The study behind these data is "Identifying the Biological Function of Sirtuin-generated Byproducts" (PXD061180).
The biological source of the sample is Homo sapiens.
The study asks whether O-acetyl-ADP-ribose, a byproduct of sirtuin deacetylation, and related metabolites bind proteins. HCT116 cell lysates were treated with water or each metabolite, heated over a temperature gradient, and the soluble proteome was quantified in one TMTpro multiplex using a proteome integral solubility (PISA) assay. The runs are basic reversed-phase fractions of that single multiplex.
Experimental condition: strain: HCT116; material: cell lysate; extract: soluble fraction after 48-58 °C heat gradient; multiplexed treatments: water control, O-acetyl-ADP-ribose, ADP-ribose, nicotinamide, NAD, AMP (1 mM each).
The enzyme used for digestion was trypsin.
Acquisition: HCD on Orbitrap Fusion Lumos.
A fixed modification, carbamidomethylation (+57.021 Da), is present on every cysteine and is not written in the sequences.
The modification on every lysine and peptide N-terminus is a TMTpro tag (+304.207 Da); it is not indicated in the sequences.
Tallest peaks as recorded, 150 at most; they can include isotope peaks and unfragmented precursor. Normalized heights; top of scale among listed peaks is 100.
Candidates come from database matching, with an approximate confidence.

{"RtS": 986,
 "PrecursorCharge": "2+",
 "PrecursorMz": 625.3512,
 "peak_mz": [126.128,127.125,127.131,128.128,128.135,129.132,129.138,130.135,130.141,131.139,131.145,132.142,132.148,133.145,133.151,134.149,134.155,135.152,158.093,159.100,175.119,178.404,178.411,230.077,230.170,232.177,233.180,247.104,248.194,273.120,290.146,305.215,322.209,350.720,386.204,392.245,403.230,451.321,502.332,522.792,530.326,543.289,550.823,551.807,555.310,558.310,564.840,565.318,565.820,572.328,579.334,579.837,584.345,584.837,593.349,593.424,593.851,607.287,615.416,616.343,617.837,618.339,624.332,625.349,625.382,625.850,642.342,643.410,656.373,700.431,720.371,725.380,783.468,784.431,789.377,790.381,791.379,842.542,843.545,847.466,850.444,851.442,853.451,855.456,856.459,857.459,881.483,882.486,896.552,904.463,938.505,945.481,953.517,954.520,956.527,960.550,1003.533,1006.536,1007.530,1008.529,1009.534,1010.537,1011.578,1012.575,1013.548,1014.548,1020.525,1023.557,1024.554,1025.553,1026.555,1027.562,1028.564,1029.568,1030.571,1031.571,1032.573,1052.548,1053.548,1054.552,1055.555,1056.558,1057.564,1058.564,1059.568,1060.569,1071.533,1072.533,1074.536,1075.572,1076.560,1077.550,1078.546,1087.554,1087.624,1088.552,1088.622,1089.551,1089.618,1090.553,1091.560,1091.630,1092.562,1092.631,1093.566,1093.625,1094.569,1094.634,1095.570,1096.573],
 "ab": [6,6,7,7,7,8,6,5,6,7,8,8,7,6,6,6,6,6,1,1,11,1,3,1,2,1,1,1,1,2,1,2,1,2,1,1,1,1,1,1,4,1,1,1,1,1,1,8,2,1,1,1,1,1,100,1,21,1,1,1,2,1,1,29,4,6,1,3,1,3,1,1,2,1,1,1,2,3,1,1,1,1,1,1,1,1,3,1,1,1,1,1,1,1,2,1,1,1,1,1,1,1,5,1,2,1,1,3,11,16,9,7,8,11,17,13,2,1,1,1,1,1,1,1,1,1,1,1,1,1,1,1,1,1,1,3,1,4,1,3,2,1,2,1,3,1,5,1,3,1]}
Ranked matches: {"PQLGM[Oxidation]IDR": "65%", "none of these": "35%"}
Measured neutral mass: 1248.688 Da
Interpreted peaks: parent-CH4SO++ (593.349) | parent++ (625.349) | parent-CH4SO++ isotope (593.851) | y1 (175.119) | reporter ion (132.142) | reporter ion (129.132) | reporter ion (131.145) | reporter ion (128.135) | reporter ion (131.139) | reporter ion (132.148) | reporter ion (127.131) | reporter ion (128.128) | reporter ion (127.125) | reporter ion (133.145) | reporter ion (129.138) | reporter ion (126.128) | reporter ion (134.155) | parent++ isotope (625.850) | reporter ion (133.151) | reporter ion (130.141) | reporter ion (134.149) | reporter ion (135.152) | reporter ion (130.135) | b7-CH4SO (1011.578) | b2 (530.326) | b4 (700.431) | b3 (643.410) | intact tag (305.215) | b5-CH4SO (783.468) | y2-NH3 (273.120) | b5 (847.466) | b7 (1075.572) | y5-CH4SO (543.289) | y6-CH4SO (656.373) | a3 (615.416) | parent-H2O++ (616.343) | b6-CH4SO (896.552) | a2 (502.332) | y3-NH3 (386.204) | y3 (403.230) | b7-CH4SO isotope (1012.575) | y1-NH3 (158.093) | y2 (290.146) | y6 (720.371) | y7-CH4SO (784.431) | y5 (607.287) | b6 (960.550)